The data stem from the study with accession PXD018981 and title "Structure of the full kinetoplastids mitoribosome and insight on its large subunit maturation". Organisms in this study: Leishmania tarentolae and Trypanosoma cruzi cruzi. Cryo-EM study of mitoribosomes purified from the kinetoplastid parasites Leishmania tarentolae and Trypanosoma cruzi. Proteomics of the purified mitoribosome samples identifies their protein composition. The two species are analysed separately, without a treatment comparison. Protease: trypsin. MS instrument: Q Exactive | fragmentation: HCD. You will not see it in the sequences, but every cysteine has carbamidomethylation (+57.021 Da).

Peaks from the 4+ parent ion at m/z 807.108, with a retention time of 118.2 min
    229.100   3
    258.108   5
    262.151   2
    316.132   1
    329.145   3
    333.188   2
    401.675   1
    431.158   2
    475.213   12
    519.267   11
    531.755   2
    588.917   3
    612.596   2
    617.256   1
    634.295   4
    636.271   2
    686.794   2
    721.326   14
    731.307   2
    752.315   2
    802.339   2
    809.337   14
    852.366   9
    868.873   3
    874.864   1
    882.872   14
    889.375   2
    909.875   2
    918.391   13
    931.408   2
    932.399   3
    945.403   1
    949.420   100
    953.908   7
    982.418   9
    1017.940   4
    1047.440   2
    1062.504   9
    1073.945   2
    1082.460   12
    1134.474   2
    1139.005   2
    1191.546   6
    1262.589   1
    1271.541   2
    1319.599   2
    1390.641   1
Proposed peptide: DRGGSSGNASSASHTMNFAAGAELPMSDWASR, 0.99
Formula: C131H201N43O49S2 | Calculated mass: 3224.4000 Da | Intensity explained: 98% | Cleavages seen: 22 of 31 | Measured neutral mass: 3224.403 Da | Order not fixed by the main ion series: D1-N8, S11-A12, S31-R32
Marked peaks: 229.100 is internal-PM; 258.108 is internal-GAE; 262.151 is y2; 316.132 is internal-PMS; 329.145 is internal-AGAE; 333.188 is y3; 401.675 is b9^2; 431.158 is internal-PMSD; 475.213 is y8^2; 519.267 is y4; 531.755 is y9^2; 588.917 is b18^3; 612.596 is b19^3; 634.295 is y5; 636.271 is b14^2; 686.794 is b15^2; 721.326 is y6; 731.307 is b8; 752.315 is b16^2; 802.339 is b9; 809.337 is b17^2; 852.366 is y7; 882.872 is b18^2; 889.375 is b10; 909.875 is b19-NH3^2; 918.391 is b19^2; 931.408 is y8-H2O; 932.399 is y8-NH3; 945.403 is b20-NH3^2; 949.420 is y8; 953.908 is b20^2; 982.418 is b21^2; 1017.940 is b22^2; 1047.440 is b12; 1062.504 is y9; 1073.945 is b23-NH3^2; 1082.460 is b23^2; 1134.474 is b13; 1139.005 is b24^2; 1191.546 is y10; 1262.589 is y11; 1271.541 is b14; 1319.599 is y12; 1390.641 is y13